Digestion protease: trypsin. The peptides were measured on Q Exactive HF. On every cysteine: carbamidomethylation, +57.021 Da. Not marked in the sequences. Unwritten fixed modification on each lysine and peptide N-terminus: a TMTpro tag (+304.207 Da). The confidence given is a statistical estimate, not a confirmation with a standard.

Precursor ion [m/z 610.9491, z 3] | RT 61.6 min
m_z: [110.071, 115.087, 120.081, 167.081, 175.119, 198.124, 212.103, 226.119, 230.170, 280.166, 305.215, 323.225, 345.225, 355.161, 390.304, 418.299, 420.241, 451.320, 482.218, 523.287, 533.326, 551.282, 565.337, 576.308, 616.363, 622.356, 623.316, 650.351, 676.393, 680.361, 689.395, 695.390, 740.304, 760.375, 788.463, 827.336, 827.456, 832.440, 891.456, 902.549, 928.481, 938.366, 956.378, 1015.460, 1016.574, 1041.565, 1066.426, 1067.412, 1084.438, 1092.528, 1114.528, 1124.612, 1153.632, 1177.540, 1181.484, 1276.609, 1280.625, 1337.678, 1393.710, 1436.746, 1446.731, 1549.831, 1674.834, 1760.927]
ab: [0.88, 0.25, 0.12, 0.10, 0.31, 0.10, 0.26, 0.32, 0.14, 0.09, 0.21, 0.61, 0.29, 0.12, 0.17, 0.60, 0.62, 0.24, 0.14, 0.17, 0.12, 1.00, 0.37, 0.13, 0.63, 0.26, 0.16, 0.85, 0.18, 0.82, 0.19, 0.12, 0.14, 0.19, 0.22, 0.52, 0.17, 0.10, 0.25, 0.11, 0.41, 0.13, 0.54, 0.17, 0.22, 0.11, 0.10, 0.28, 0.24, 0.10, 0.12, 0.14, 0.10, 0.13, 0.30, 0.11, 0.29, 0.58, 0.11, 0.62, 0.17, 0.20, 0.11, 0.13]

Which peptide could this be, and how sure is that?
* DMVPQESEEFCR (0.99)

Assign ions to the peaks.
{"175.119": "y1", "482.218": "y3", "740.304": "y5", "827.336": "y6", "956.378": "y7", "1084.438": "y8", "1181.484": "y9", "420.241": "b1", "551.282": "b2", "650.351": "b3", "938.366": "y7-H2O", "1066.426": "y8-H2O", "1067.412": "y8-NH3", "523.287": "a2", "622.356": "a3", "355.161": "internal PQE", "120.081": "immonium F", "305.215": "cleaved tag"}

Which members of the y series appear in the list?
y1, y3, y5, y6, y7, y8 and y9.

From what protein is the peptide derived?
Teneurin transmembrane protein 4 (Tenm4, A0ABK0LJN5), residues 87 to 98 (other genes whose proteins hold it: 1).